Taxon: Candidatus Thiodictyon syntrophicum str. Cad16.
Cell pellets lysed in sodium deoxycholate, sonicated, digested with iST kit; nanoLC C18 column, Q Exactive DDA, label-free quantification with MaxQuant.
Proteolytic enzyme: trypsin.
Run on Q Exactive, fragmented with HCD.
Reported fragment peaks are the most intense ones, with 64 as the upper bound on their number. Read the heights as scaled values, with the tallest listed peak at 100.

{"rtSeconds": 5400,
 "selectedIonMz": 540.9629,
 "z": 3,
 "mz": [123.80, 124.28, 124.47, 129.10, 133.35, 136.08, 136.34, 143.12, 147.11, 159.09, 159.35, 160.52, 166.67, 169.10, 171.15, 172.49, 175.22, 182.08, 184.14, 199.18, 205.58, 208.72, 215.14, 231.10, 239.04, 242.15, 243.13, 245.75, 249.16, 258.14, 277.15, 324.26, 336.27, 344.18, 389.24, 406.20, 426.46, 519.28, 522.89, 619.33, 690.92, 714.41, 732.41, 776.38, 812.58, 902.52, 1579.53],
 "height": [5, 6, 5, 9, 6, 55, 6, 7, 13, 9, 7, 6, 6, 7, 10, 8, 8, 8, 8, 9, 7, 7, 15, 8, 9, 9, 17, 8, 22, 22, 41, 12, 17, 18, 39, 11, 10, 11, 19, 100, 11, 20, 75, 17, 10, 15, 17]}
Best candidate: LYLEEAGLLTELEK (99%)
Modifications: none
Elemental formula: C74H121N15O25
Monoisotopic mass: 1619.8658 Da
Explained intensity: 68%
Bond coverage: 8 of 13
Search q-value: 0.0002
Source protein: aconitate hydratase (THSYN_26575, A0A2K8UGA2)
Location: 449-462
Observed mass: 1619.867 Da
Peaks accounted for: 129.10 is y1-H2O+, 136.08 is Y immonium, 147.11 is y1+, 215.14 is int. LT, 231.10 is int. TE, 242.15 is int. AGL, 243.13 is int. LE, 249.16 is a2+, 258.14 is y2-H2O+, 277.15 is b2+, 344.18 is int. LTE, 389.24 is y3+, 406.20 is int. YLE, 519.28 is b4+, 619.33 is y5+, 714.41 is y6-H2O+, 732.41 is y6+, 776.38 is b7+, 902.52 is y8+